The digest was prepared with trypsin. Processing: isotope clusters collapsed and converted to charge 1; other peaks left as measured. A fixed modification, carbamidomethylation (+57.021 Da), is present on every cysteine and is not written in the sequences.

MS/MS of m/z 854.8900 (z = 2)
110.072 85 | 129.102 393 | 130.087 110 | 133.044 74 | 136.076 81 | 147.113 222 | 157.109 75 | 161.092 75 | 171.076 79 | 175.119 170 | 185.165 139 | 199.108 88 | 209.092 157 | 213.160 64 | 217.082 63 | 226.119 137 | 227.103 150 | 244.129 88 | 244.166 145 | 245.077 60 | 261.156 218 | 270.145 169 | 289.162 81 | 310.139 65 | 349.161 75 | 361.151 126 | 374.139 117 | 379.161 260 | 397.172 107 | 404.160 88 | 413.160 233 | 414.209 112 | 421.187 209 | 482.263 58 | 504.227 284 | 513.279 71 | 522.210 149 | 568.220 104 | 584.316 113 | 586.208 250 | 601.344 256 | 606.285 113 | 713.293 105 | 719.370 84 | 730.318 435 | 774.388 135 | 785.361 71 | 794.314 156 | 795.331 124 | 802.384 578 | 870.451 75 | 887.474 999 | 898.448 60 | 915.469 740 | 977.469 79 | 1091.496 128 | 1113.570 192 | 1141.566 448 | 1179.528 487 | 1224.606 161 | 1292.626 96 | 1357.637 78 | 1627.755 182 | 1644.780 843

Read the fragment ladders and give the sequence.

The 2+ precursor at m/z 854.8900 corresponds to a neutral mass of 1707.765 Da.

From the C-terminus, the y series, with water plus one proton (19.018) as its origin:
y1 147.113: +128.095 = K
y2 261.156: +114.043 = N
y3 421.187: +160.031 = C(+57.02)
y4 568.220: +147.033 = M(+15.99)
y6 794.314: +226.094 = a gap that fits E + P (order open)
Gap between the last y ion and the whole peptide (MH+): 914.46 = a gap that this step does not resolve

Reading the b ions from the N-terminus, with a proton (1.007) as the start:
b 414.209: +413.202 = a gap that this step does not resolve
b 513.279: +99.070 = V
b 584.316: +71.037 = A
b 802.384: +218.068 = a gap that fits A + M(+15.99), or M + S (order open)
b 915.469: +113.085 = L/I
b 1141.566: +226.097 = a gap that fits E + P (order open)

Combined: <413.202>VA<218.068>L<226.097>M(+15.99)CNK. These steps give only the mass of each gap. I and L are not distinguished.

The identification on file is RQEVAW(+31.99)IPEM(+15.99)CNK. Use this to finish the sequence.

The gap of 413.202 is RQE, calculated 413.202.
The gap of 218.068 is W(+31.99), calculated 218.069.
The gap of 226.097 is PE, calculated 226.095.
Whole peptide: calculated 1707.771 Da, measured 1707.765.

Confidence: fairly confident
Ions assigned: 887.474 is a7, 915.469 is b7, 802.384 is b6, 1141.566 is b9, 730.318 is y6-CH4SO, 129.102 is y1-H2O, 504.227 is y4-CH4SO, 147.113 is y1, 261.156 is y2, 421.187 is y3, 1113.570 is a9, 1224.606 is b10-CH4SO, 794.314 is y6, 774.388 is a6, 374.139 is PEM(+15.99) internal, 584.316 is b5, 414.209 is b3, 130.087 is y1-NH3, 568.220 is y4, 244.129 is y2-NH3, 404.160 is y3-NH3, 133.044 is imm. C(cam), 513.279 is b4, 785.361 is b6-NH3, 898.448 is b7-NH3